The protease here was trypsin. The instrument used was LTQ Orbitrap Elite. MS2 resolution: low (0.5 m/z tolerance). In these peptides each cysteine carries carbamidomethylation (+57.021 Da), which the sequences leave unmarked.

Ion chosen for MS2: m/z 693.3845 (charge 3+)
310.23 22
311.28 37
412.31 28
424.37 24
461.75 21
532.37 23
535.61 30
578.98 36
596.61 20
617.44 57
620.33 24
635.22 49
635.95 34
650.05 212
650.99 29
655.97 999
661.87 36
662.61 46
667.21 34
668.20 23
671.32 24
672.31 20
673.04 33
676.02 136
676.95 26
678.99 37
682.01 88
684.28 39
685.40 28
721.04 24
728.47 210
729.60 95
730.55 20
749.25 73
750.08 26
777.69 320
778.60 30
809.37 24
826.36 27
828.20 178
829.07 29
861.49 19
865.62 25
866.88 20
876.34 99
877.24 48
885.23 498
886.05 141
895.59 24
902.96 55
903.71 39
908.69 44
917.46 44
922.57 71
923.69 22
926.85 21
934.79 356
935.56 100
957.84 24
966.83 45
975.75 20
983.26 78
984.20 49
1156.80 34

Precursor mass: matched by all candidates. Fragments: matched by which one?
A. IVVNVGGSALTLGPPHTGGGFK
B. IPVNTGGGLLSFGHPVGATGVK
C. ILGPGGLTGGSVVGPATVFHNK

Pick B, IPVNTGGGLLSFGHPVGATGVK. Matched b and y ions: 5 for A, 21 for B and 5 for C.

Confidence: 0.99
Peak labels: b3 = 310.23; b4 = 424.37; y6 = 532.37; y21-H2O+++ or y21-NH3+++ = 650.05; y21+++ = 655.97; b14++ = 676.02; y8 = 728.47; y8 isotope = 729.60; y17++ = 777.69; b9 = 809.37; y18++ = 828.20; y9 = 865.62; y19-H2O++ or y19-NH3++ = 876.34; y19++ = 885.23; y20++ = 934.79; y21++ = 983.26